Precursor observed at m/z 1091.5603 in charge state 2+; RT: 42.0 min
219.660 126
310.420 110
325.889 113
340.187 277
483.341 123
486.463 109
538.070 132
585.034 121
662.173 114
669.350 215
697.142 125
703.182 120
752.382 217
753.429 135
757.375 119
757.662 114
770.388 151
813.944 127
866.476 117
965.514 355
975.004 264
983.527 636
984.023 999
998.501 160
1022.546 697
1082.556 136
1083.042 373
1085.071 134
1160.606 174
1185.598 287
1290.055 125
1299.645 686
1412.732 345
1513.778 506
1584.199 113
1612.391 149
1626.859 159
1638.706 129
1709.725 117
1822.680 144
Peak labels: y6 (753.43), y8 +PD (965.51), y9 +G (1022.55), y10 +Y (1185.60), y11 +N (1299.65), y12 +I (1412.73), y13 +T (1513.78), y14 +L (1626.86), y14 2+ (813.94), y17 2+ +PLE (983.53), b6 (669.35), b7 +T (770.39), b10 +INY (1160.61), y17-NH3 2+ (975.00), b7-H2O (752.38), prec-H2O 2+ (1082.56), prec-NH3 2+ (1083.04), internal EPL (340.19), y17 2+ isotope (984.02)
Best hit: SEPLELTINYGPDQVHITR (confidence 0.99)
Mods: none | Intensity explained: 72%

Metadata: Sample details: run type: standard. Fragmentation technique: HCD. The sample consists of synthetic peptides.